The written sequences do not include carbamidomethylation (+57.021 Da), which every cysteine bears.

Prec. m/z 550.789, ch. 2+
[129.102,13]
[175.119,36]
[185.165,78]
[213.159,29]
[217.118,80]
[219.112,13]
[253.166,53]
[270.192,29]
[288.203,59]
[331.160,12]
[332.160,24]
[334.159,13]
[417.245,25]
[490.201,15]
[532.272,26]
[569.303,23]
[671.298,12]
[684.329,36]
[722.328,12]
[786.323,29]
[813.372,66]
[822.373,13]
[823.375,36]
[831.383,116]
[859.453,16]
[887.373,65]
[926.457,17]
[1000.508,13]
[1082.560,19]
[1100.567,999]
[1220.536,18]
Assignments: y1 (175.119), b2-NH3 (253.166), b2 (270.192), y2 (288.203), b6-NH3^2+ (334.159), y3 (417.245), y4 (532.272), b5 (569.303), b6 (684.329), b7 (813.372), y7 (831.383), b8 (926.457), prec (1100.567)
ID: LRPSDDELR, probability 0.99
Modified residues: none
Calculated mass: 1099.5622 Da
Share of listed intensity explained: 75%
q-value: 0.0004
Precursor neutral mass: 1099.563 Da
Order taken from the database: L1-R2, P3-D5

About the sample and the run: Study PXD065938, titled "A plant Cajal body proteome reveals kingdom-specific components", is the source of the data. The sample was obtained from Nicotiana benthamiana. The study isolates plant Cajal bodies from Nicotiana benthamiana leaves by fluorescence-activated nuclei and particle sorting of coilin-GFP-labelled particles and profiles them by label-free proteomics against nuclear input and negative-control samples. TurboID proximity labelling with Cajal body proteins as baits, against free TurboID, complements the isolated proteome. The deposited runs are search-engine peak list partitions, each pooling spectra from all samples of one experiment. Experimental condition: material: leaf nuclear fractions and isolated Cajal bodies; extract: fluorescence-activated sorted nuclei and particles, crosslink reversed; method: label-free, Orbitrap Exploris 480, top20 HCD; pooled peak list. Digestion was done with trypsin. Note that fragments of known charge are reported as if singly charged.